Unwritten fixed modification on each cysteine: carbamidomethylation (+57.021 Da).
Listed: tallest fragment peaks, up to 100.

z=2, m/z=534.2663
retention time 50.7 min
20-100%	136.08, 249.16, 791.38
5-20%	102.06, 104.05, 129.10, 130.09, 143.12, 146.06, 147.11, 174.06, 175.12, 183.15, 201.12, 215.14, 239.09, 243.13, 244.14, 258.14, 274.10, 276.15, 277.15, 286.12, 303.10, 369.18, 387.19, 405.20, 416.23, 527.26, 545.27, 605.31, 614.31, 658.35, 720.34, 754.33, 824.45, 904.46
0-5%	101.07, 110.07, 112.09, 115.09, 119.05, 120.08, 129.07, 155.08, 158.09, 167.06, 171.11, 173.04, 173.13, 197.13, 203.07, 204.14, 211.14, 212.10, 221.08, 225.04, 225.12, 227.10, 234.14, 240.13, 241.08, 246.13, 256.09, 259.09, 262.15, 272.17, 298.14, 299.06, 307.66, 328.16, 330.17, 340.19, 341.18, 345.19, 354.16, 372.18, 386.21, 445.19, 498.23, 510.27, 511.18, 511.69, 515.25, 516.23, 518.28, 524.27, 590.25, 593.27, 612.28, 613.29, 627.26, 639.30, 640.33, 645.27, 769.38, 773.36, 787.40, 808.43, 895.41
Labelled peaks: immonium Y (136.08), a2 (249.16), y7 (791.38), y5 (605.31), immonium E (102.06), y1-H2O (129.10), b2 (277.15), y2 (276.15), y3-H2O (387.19), y1 (147.11), LE-CO internal (215.14), y6 (720.34), y2-H2O (258.14), LE internal (243.13), y8 (904.46), y1-NH3 (130.09), y3 (405.20), SL internal (201.12), ADS internal (274.10), SL-CO internal (173.13), y7-H2O (773.36), EE internal (259.09), ADS-H2O internal (256.09), y4 (518.28), LE-H2O internal (225.12), LEE internal (372.18), SLE internal (330.17), LEE-H2O internal (354.16), DSLE internal (445.19), EE-H2O internal (241.08), DS internal (203.07)
Best candidate: YIADSLEEK
Chance of being right: 99%
Chemical formula: C47H74N10O18 | Mass error: -0.2 ppm | Explained intensity: 58% | Taxon: Homo sapiens | Measured neutral mass: 1066.518 Da

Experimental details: This one is from Homo sapiens. Peptides were produced with trypsin as the protease. The technique used to fragment the peptides was HCD.